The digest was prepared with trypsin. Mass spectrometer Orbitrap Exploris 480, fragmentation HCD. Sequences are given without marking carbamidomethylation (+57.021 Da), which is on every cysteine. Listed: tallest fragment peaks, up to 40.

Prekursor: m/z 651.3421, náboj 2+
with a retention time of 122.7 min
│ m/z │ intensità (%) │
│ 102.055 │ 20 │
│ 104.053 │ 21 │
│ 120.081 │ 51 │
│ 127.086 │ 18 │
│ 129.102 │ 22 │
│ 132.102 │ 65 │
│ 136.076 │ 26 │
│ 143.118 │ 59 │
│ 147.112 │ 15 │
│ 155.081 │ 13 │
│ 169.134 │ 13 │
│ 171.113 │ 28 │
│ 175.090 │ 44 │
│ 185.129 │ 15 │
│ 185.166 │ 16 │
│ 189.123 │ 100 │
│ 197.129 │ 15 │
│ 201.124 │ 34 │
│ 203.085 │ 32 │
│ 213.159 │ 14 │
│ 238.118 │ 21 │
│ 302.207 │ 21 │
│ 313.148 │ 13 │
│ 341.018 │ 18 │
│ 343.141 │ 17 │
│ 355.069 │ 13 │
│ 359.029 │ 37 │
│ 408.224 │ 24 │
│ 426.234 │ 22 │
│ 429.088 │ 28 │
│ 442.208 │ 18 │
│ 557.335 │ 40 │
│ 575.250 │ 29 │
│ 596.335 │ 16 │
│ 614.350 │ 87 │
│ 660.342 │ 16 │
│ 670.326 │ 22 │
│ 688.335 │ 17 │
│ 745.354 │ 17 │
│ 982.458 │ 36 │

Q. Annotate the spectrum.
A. 104.05 -> immonium M, 127.09 -> int(GP-CO), 132.10 -> y1, 155.08 -> int(GP), 171.11 -> y2-H2O, 175.09 -> a2, 189.12 -> y2, 201.12 -> int(TV), 203.09 -> b2, 302.21 -> y3, 313.15 -> int(GPGT), 343.14 -> b4-H2O, 426.23 -> int(PGTLG), 442.21 -> b5-H2O, 557.34 -> y6, 575.25 -> b6, 596.34 -> y7-H2O, 614.35 -> y7, 660.34 -> a7, 670.33 -> b7-H2O, 688.34 -> b7, 745.35 -> b8, 982.46 -> b11-H2O

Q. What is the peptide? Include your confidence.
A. {"AMGTVDIGPGTLGL": 0.99}

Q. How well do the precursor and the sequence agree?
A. Error 0.0 ppm vs. calculated m/z 651.3421.

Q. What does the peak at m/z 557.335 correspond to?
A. The ion at m/z 557.335 is y6, corresponding to the last 6 residues (PGTLGL), charge 1+.